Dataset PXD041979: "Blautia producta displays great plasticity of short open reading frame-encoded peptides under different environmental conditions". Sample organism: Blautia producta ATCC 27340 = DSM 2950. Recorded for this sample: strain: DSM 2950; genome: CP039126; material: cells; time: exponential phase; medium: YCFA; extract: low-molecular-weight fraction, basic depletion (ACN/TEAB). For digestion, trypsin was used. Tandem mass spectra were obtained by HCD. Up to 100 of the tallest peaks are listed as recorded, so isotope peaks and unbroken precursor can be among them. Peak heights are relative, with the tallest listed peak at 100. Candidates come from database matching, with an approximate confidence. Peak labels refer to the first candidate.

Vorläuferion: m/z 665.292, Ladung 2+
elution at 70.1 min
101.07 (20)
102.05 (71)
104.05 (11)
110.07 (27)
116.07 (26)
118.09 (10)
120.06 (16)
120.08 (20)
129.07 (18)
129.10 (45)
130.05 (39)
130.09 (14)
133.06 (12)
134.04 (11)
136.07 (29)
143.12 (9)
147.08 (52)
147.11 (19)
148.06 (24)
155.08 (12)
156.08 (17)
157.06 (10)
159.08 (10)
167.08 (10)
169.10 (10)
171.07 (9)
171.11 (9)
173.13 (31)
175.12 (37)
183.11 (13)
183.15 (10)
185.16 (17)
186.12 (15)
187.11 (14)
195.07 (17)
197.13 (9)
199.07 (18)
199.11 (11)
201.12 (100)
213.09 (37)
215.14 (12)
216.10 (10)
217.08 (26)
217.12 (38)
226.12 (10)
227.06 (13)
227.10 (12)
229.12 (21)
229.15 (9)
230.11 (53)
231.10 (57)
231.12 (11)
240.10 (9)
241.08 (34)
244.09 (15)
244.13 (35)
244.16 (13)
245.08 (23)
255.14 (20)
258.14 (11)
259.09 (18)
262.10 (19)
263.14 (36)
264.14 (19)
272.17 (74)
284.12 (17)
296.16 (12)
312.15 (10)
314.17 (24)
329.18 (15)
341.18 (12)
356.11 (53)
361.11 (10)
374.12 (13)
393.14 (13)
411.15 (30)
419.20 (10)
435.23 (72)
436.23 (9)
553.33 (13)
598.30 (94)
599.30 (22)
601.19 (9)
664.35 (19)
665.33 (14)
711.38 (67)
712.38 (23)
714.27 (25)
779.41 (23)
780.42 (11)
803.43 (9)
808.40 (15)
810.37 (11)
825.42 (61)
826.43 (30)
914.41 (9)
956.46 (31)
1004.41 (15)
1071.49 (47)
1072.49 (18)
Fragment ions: y1 +R (175.12); y2 +P (272.17); y3 +Y (435.23); y4 +Y (598.30); y5 +L (711.38); y6 +N (825.42); y7 +M (956.46); y8 +D (1071.49); b2 +EE (259.09); b3 +D (374.12); y2-17 (255.14); y6-17 (808.40); b2-18 (241.08); b3-18 (356.11); b5-18 (601.19); b6-18 (714.27); a1 (102.05); a2 (231.10); imm M (104.05); imm Y (136.07); y3 iso1 (436.23); y4 iso1 (599.30); y5 iso1 (712.38); y6 iso1 (826.43); y8 iso1 (1072.49)
Top candidate: EEDMNLYYPR
Posterior probability: 0.99
Share of listed intensity explained: 40%
Bonds covered: 8 of 9
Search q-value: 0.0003
Protein match: Uncharacterized protein (GXM18_03935, A0ABX6J3R1)
Position in protein: 22-31
Protein's organism: Blautia producta
Precursor neutral mass: 1328.569 Da
Residues the ladder does not order: none